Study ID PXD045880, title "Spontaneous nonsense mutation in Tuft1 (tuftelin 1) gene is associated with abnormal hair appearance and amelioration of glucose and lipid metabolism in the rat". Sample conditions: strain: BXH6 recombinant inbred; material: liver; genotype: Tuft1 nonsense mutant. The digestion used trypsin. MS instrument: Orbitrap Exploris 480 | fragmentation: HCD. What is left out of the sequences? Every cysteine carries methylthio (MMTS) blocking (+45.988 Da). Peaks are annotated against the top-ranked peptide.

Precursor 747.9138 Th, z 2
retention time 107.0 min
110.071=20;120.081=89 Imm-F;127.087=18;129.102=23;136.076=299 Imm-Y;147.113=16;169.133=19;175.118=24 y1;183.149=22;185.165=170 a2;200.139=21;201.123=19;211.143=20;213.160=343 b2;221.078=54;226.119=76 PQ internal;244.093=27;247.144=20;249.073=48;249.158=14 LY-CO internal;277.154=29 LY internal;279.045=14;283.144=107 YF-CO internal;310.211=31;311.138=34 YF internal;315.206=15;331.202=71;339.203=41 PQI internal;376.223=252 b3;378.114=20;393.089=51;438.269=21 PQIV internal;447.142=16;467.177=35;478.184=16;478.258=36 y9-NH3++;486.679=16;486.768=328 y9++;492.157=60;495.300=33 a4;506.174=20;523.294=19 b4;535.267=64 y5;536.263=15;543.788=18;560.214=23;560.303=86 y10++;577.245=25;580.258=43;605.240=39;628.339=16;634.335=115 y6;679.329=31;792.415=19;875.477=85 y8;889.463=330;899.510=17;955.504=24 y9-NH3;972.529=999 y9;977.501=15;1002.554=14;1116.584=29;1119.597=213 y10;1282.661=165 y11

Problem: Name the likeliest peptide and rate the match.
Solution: VLYFPQIVSMAAR
Est. probability: 99%

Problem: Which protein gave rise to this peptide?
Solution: Isochorismatase domain-containing protein 2 (Isoc2, Q5U3Z3), residues 31 to 43 (shared; other genes: 1).

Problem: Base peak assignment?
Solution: m/z 972.529 = y9; the last 9 residues (PQIVSMAAR), charge 1+.